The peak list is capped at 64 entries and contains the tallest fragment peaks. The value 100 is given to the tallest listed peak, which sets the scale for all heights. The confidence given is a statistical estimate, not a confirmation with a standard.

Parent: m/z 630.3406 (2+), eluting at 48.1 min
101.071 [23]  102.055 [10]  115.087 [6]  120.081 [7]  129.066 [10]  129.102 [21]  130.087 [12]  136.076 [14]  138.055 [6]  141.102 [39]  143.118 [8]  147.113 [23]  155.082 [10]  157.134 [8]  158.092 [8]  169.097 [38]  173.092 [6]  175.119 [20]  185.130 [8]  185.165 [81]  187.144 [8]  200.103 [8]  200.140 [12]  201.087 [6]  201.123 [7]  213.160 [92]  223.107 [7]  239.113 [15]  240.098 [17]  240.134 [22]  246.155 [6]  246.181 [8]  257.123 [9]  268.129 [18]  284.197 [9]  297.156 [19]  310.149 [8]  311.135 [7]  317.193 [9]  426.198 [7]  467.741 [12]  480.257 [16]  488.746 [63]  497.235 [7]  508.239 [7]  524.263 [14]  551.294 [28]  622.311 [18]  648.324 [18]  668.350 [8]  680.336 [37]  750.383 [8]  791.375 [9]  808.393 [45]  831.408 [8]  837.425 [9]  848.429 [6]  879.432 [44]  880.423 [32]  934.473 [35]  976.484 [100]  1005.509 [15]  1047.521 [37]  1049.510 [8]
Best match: VLAPAQEAYAAR
Conf.: confident
Chemical formula: C56H90N16O17; Theoretical neutral mass: 1258.6670 Da; Explained intensity: 68%; Bond coverage: 10 of 11; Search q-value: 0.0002; Source protein: Uncharacterized protein (D9Q98_008985, A0A9D4TGZ0); Protein positions: 528-539
Ions assigned: 976.48: y9, 213.16: b2, 185.17: a2, 488.75: y9^2, 808.39: y7, 879.43: y8, 141.10: internal AP-28, 169.10: internal AP, 680.34: y6, 1047.52: y10, 551.29: y5, 101.07: immonium Q, 240.13: internal APA, 175.12: y1, 297.16: internal PAQ, 480.26: y4, 524.26: y10^2, 136.08: immonium Y, 102.06: immonium E, 284.20: b3, 791.38: y7-17, 317.19: y3, 157.13: internal LA-28, 185.13: internal LA, 158.09: y1-17, 200.10: internal AQ, 497.24: internal PAQEA, 426.20: internal PAQE, 201.09: internal EA, 246.16: y2, 173.09: internal EA-28

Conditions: Organism of origin: Chlorella vulgaris. The sample: material: whole cells; treatment: spark discharge; extract: pellet; time: directly processed. Digest: trypsin. Instrument: Q Exactive, HCD.